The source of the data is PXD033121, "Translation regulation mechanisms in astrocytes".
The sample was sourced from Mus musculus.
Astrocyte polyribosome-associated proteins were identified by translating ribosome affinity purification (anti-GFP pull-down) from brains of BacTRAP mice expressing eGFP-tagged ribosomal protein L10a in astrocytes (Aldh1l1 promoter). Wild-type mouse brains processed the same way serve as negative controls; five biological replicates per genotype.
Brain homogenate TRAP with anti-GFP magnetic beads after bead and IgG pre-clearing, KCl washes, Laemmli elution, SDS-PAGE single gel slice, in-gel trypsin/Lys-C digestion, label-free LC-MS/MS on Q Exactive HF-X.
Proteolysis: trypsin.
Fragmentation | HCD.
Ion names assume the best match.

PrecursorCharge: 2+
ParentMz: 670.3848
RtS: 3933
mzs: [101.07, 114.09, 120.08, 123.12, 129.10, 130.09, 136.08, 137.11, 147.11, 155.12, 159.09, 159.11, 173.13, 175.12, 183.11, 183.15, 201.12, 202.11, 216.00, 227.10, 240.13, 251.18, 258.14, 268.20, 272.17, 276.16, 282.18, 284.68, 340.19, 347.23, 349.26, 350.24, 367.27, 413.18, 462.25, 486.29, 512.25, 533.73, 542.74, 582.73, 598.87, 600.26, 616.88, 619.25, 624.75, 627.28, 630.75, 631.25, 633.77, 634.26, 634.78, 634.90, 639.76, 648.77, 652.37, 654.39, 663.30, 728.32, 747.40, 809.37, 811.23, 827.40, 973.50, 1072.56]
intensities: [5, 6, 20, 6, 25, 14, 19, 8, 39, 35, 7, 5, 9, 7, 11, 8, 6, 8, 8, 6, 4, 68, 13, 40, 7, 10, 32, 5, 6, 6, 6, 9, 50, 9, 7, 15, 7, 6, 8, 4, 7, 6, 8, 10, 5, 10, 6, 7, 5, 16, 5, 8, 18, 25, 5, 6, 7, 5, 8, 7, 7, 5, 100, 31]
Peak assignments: 147.11 is y1 +K, 347.23 is y3 +TV, 462.25 is y4 +D, 747.40 is y6 +WV, 973.50 is y8 +PE, 1072.56 is y9 +V, 268.20 is b2 +(+26.02)-LK, 367.27 is b3 +V, 129.10 is y1-H2O, 130.09 is y1-NH3, 251.18 is b2-NH3, 349.26 is b3-H2O, 350.24 is b3-NH3, 173.13 is internal TV-CO, 183.11 is internal TV-H2O, 201.12 is internal TV, 227.10 is internal PE, 413.18 is internal PEW, 512.25 is internal VPEW, 627.28 is internal PEWVD, 159.09 is Imm-W
Ranked matches:
1. (+26.02)-LKVPEWVDTVK: highly likely
Modified residues: an acetaldehyde adduct on the N-terminus
Theoretical neutral mass: 1338.7547 Da
Precursor mass error: +0.2 ppm
Intensity explained: 53%
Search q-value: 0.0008
Taxon: Mus musculus